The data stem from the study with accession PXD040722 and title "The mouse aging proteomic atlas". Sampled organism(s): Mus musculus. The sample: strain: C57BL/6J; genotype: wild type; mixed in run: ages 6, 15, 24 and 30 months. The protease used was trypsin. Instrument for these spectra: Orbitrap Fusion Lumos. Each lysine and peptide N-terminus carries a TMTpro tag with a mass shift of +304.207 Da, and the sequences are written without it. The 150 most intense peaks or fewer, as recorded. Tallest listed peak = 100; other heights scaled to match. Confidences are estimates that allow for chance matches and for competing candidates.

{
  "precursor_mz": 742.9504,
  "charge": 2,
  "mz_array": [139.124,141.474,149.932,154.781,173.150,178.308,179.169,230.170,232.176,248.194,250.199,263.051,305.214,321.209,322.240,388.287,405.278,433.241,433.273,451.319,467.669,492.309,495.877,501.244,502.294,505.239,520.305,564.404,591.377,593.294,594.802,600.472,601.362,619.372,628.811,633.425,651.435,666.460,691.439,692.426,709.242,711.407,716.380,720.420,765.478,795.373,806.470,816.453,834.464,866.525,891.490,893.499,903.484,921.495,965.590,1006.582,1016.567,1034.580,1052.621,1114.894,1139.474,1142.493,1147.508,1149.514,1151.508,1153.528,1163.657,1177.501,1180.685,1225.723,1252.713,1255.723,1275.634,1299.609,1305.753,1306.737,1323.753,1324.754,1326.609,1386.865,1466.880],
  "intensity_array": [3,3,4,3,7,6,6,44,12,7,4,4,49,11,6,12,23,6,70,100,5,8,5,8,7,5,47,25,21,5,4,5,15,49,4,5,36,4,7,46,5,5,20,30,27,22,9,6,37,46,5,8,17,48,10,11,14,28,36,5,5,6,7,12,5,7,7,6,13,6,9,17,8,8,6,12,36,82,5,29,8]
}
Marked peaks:
mz,ion
305.214,cleaved tag
405.278,a1
433.273,b1
451.319,y1
492.309,a2
502.294,b2-H2O
520.305,b2
564.404,y2
591.377,a3
601.362,b3-H2O
619.372,b3
633.425,y3-H2O
651.435,y3
692.426,a4
720.420,b4
765.478,y4
806.470,a5
816.453,b5-H2O
834.464,b5
866.525,y5
893.499,a6
903.484,b6-H2O
921.495,b6
965.590,y6
1006.582,a7
1016.567,b7-H2O
1034.580,b7
1052.621,y7
Top hit: QSVTNSIK
Probability correct: 99%
Not ruled out: -
Modifications: only the fixed ones
Molecular formula: C52[13C]14H115N13[15N]4O20
Precursor error: +0.5 ppm
Cleavages seen: 7 of 7
From protein: Atlastin-2 (Atl2, Q6PA06)
Location: 560-567
Protein's organism: Mus musculus
Precursor neutral mass: 1483.886 Da